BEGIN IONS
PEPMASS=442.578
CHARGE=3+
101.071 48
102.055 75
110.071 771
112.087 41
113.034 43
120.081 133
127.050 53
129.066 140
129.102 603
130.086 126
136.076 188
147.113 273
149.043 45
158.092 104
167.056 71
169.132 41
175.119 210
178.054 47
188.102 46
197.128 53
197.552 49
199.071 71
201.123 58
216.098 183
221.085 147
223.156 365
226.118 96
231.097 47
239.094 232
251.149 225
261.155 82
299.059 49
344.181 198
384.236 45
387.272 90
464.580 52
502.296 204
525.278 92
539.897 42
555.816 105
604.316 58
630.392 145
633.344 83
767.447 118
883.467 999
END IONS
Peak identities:
y1: 175.119
y3: 387.272
y4: 502.296
y5: 630.392
y6: 767.447
y9 2+: 555.816
b2: 216.098
y1-NH3: 158.092
b2-NH3: 199.071
a2: 188.102
internal-TEL: 344.181
E immonium: 102.055
H immonium: 110.071
R-NH3 immonium: 112.087
Putative IDs:
* TNTELHKDLVR (prob. 99%)
Theoretical neutral mass: 1324.7099 Da
Explained intensity: 34%
Bonds covered: 6 of 10
Order taken from the database: T1-N2, T3-L5, L9-V10

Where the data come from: Proteins were cut into peptides with trypsin. Spectra from Orbitrap Fusion. Fragment peaks have been charge-reduced to 1+ wherever their charge could be determined.